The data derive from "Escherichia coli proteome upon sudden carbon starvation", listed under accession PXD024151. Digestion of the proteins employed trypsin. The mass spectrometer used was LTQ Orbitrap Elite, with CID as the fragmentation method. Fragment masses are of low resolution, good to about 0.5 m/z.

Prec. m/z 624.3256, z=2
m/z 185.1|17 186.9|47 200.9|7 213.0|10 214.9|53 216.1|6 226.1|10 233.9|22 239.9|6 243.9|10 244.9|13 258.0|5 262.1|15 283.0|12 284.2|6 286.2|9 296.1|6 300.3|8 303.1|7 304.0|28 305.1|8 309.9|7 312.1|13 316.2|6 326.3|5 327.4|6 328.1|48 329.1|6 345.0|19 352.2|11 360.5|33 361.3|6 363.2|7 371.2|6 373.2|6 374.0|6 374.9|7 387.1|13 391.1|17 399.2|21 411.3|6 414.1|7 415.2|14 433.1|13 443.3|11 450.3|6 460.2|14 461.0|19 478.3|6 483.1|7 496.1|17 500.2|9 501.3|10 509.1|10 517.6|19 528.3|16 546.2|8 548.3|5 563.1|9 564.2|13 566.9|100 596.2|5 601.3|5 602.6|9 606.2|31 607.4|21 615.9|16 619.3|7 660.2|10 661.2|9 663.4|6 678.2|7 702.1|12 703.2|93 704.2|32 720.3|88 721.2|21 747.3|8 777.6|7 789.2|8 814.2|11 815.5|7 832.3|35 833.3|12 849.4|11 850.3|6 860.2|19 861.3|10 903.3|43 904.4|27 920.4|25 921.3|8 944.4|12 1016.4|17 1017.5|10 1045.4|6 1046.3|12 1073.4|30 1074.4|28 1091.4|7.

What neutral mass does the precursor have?
The neutral mass is 1246.637 Da, from (m/z − 1.00728) × 2.

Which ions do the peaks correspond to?
186.9 [a2], 214.9 [b2], 304.0 [y2], 328.1 [b3], 360.5 [y5++], 371.2 [a4], 399.2 [b4], 460.2 [y3], 500.2 [a5], 528.3 [b5 or b9-H2O++], 566.9 [y9++], 606.2 [y4-NH3], 720.3 [y5], 721.2 [y5 iso1], 832.3 [y6-NH3], 833.3 [y6-NH3 iso1], 849.4 [y6], 850.3 [y6 iso1], 903.3 [y7-NH3], 904.4 [y7-NH3 iso1], 920.4 [y7], 921.3 [y7 iso1], 944.4 [b8], 1016.4 [y8-NH3], 1017.5 [y8-NH3 iso1], 1045.4 [a9], 1073.4 [b9]

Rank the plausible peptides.
DVIAEPYRER, near certain, 99%